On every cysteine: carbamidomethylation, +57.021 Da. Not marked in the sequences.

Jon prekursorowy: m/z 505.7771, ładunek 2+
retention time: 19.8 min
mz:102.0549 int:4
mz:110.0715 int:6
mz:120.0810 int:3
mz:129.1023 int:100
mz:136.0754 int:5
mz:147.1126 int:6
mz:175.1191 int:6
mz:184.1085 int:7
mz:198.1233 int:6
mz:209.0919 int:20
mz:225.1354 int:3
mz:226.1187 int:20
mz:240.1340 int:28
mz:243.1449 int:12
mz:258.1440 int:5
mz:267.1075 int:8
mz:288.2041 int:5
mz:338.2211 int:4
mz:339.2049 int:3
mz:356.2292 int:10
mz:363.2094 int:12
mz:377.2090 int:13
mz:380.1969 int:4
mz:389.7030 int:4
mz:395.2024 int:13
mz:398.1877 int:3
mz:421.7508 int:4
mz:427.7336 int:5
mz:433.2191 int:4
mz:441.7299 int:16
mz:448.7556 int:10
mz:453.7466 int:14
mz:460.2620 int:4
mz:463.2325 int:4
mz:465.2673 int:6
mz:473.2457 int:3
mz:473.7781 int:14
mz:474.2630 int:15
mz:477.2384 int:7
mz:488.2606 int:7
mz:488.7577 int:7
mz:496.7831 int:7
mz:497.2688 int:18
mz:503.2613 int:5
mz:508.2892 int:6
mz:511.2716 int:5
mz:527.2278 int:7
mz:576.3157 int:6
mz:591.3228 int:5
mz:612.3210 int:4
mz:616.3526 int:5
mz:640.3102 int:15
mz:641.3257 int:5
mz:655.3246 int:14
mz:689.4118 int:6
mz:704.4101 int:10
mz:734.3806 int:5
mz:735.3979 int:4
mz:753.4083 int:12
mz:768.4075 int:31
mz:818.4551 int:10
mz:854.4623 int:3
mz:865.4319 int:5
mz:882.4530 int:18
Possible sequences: no peptide assigned
Measured neutral mass: 1009.540 Da

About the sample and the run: Conditions of this sample: run type: standard; material: synthetic tryptic peptide pool. Spectra from Orbitrap Fusion ETD, fragmentation method HCD. Material: synthetic peptides.